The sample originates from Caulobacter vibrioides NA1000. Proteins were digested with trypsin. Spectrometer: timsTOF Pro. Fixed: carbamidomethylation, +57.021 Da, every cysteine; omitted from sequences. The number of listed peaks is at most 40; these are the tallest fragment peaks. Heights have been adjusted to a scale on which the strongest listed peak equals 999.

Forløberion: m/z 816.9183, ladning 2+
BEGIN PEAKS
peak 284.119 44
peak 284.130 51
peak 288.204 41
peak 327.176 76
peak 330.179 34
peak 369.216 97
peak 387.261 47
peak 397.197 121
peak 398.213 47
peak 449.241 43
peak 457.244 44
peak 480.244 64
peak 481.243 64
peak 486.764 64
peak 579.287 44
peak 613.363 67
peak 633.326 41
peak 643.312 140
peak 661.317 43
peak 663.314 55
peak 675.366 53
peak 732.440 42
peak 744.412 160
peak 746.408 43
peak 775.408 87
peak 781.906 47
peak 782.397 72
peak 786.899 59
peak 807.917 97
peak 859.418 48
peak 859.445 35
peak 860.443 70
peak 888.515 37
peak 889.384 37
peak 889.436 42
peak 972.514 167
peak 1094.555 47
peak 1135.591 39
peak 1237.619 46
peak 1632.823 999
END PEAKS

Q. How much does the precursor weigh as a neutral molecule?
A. Mass (neutral) 1631.822 Da, computed as (m/z − 1.00728) × 2.

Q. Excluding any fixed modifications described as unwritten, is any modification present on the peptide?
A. None to report.

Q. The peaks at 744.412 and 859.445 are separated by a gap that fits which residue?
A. The peaks are 115.033 apart, matching aspartate (D) with residue mass 115.027.

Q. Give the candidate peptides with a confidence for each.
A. APDITYIDMPEVLR 0.99

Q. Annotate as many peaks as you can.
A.
ion	m/z
b3	284.119
y2	288.204
b5-18	480.244
y8(2+)	486.764
y5	613.363
a6	633.326
b6-18	643.312
b6	661.317
y11(2+)	675.366
y6	744.412
precursor-18(2+)	807.917
y7	859.445
b8	889.436
y8	972.514
y9	1135.591

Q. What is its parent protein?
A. ADP-L-glycero-D-manno-heptose-6-epimerase (hldD, A0A0H3C831), residues 275 to 288.

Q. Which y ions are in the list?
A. y2, y5, y6, y7, y8, y9 and y11.